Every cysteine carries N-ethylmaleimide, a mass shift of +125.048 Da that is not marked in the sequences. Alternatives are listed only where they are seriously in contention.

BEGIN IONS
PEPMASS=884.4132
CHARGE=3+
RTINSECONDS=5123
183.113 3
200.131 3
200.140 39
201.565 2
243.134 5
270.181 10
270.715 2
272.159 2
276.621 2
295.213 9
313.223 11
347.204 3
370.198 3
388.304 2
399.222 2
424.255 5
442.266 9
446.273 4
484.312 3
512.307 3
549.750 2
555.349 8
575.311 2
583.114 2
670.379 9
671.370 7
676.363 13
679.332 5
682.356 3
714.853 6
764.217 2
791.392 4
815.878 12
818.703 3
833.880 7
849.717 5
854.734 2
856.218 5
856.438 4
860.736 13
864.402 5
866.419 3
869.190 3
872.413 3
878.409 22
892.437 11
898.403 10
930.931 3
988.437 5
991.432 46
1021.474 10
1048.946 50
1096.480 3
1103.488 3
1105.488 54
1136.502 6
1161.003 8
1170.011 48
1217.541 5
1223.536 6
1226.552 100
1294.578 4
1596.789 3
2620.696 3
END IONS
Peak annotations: 347.204 is y3 +ATR; 446.273 is y4 +V; 575.311 is y5 +E; 676.363 is y6 +T; 791.392 is y7 +D; 892.437 is y8 +T; 1021.474 is y9 +E; 1136.502 is y10 +D; 1223.536 is y11 +S; 1294.578 is y12 +A; 833.880 is y15^2 +RSE; 898.403 is y16^2 +E; 991.432 is y18^2 +GE; 1048.946 is y19^2 +D; 1105.488 is y20^2 +I; 1170.011 is y21^2 +E; 1226.552 is y22^2 +L; 860.736 is y23^3 +K; 200.140 is b2 +AK; 313.223 is b3 +L; 442.266 is b4 +E; 555.349 is b5 +I; 670.379 is b6 +D; 856.438 is b8 +GE; 679.332 is b12^2; 714.853 is b13^2 +A; 815.878 is b15^2 +SD; 930.931 is b17^2 +ET; 988.437 is b18^2 +D; 1103.488 is b20^2 +TE; 1096.480 is y20-H2O^2; 1161.003 is y21-H2O^2; 1217.541 is y22-H2O^2; 183.113 is b2-NH3; 295.213 is b3-H2O; 424.255 is b4-H2O; 878.409 is precursor-H2O^3; 243.134 is internal LE; 272.159 is internal VAT; 484.312 is internal KLEI
Ranking:
  AKLEIDGEERSEASDETDTEVATR, 0.99
Theoretical neutral mass: 2650.2206 Da; Cleavages seen: 18 of 23; From protein: Serine/threonine-protein phosphatase 4 regulatory subunit 2 (PPP4R2r, Q9W2U4); Organism: Drosophila melanogaster

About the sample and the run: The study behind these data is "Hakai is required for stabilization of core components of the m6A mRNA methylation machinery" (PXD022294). The sample material stems from Drosophila melanogaster. Proteolytic enzyme: trypsin. Data were collected with HCD fragmentation on Q Exactive Plus.